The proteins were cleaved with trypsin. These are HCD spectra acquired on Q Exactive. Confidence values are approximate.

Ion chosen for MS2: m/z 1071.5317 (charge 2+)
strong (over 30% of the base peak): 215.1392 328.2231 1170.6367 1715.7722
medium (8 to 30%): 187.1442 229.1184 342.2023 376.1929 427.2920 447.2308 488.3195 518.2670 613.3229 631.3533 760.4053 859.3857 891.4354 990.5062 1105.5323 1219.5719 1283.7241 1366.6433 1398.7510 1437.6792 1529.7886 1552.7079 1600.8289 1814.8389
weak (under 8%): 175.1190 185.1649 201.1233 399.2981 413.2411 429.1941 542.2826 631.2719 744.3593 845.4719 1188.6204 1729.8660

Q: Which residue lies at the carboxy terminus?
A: It is arginine (R).

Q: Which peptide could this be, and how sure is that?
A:
* TLLVYDAFNDVMELAASNR [very strong]

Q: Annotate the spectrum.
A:
m/z 175.1190: y(1)
m/z 376.1929: y(3)
m/z 447.2308: y(4)
m/z 518.2670: y(5)
m/z 631.3533: y(6)
m/z 891.4354: y(8)
m/z 990.5062: y(9)
m/z 1105.5323: y(10)
m/z 1219.5719: y(11)
m/z 1366.6433: y(12)
m/z 1437.6792: y(13)
m/z 1552.7079: y(14)
m/z 1715.7722: y(15)
m/z 1814.8389: y(16)
m/z 215.1392: b(2)
m/z 328.2231: b(3)
m/z 427.2920: b(4)
m/z 187.1442: a(2)
m/z 399.2981: a(4)